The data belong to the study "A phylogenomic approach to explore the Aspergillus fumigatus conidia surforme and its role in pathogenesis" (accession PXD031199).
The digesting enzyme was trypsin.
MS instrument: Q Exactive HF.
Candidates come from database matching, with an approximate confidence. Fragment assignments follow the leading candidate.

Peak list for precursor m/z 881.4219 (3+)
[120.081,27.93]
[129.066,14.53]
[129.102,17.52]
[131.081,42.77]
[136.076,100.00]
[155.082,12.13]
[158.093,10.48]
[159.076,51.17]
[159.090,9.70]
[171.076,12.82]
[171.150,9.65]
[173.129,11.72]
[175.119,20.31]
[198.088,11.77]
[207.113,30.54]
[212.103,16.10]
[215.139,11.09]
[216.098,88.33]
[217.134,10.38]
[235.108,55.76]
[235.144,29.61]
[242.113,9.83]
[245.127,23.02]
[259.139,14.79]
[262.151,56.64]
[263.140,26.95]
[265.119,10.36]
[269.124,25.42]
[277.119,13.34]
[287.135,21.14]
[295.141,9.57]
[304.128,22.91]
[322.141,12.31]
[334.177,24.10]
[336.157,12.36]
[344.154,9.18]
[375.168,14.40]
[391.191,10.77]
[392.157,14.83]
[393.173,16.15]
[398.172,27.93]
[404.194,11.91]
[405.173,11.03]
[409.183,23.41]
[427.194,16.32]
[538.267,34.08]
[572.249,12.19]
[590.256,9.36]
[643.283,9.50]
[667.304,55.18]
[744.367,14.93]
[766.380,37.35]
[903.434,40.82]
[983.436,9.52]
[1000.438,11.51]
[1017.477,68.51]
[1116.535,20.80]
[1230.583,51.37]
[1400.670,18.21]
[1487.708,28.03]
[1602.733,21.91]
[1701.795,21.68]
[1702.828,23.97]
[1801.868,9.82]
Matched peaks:
immonium F: 120.081
int(AG): 129.066
a2: 131.081
immonium Y: 136.076
y1-NH3: 158.093
b2: 159.076
y1: 175.119
b3-H2O: 198.088
int(YA-CO): 207.113
b3: 216.098
int(YA): 235.108
int(YV-CO): 235.144
y2-NH3: 245.127
a4: 259.139
y2: 262.151
int(YV): 263.140
int(TY): 265.119
b4-H2O: 269.124
int(EF): 277.119
b4: 287.135
int(GTY-H2O): 304.128
int(GTY): 322.141
int(AYV): 334.177
int(TYA): 336.157
b5: 344.154
y3: 391.191
int(AGTY): 393.173
int(YAY): 398.172
b6-H2O: 427.194
y4: 538.267
b7-H2O: 590.256
y5: 667.304
y13²⁺: 744.367
y6: 766.380
y7: 903.434
y8-NH3: 1000.438
y8: 1017.477
y9: 1116.535
y10: 1230.583
y12: 1400.670
y13: 1487.708
y14: 1602.733
y15: 1701.795
Candidate sequences:
1. SAGAGTYAYVVDSGINVNHVEFESR (99%)
Calculated mass: 2641.2409 Da; Mass error: +1.1 ppm; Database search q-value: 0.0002; From protein: Alkaline protease 1 (alp1, P28296); Measured neutral mass: 2641.244 Da; Specificity: one end was not made by the enzyme; Stretches of unproven order: S1-A2, T6-V10, G14-I15